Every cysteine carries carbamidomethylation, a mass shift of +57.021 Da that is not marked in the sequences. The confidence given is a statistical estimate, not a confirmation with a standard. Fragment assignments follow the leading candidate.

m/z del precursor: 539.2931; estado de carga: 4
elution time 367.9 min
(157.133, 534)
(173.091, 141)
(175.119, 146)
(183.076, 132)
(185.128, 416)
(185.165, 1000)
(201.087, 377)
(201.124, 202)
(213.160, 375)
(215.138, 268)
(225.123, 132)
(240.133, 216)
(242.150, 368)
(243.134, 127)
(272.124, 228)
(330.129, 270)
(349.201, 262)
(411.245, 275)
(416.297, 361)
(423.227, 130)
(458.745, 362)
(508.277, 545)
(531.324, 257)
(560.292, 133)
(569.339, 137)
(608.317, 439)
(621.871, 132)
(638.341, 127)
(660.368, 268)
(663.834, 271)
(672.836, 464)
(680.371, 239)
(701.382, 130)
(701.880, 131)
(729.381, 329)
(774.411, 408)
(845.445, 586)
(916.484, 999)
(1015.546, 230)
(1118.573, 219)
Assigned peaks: 157.133 is int. AL-CO; 173.091 is int. EA-CO; 183.076 is int. EA-H2O; 185.128 is int. AL; 201.087 is int. EA; 215.138 is int. LE-CO; 225.123 is b2-NH3; 242.150 is b2; 243.134 is int. LE; 330.129 is int. EAE; 349.201 is b6++; 416.297 is y3; 423.227 is y7++; 458.745 is y8++; 508.277 is y9++; 531.324 is y4; 608.317 is y11++; 638.341 is y17+++; 660.368 is y5; 663.834 is y12-H2O++; 672.836 is y12++; 680.371 is b6-NH3; 729.381 is y13++; 774.411 is y6; 845.445 is y7; 916.484 is y8; 1015.546 is y9
Best candidate: LQKQQALEAEVAANEDRIK
Posterior probability: 0.99
Other possibilities: none in contention
Mods: none; Formula: C91H156N28O32; Mass error: -0.3 ppm; Share of listed intensity explained: 73%; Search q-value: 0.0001; From protein: SH3 domain-containing protein (TRIADDRAFT_59818, B3S6I6); Order not fixed by the main ion series: L1-Q2, K3-A6, A9-E10, R17-K19

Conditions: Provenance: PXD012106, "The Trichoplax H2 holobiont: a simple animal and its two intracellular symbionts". Material from Trichoplax sp. H2 was analysed. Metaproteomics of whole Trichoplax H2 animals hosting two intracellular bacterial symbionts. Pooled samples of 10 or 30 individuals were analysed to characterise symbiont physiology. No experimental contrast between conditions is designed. Recorded for this sample: material: whole animals. Proteins were subjected to digestion with trypsin. How were the spectra acquired? On Q Exactive, using HCD.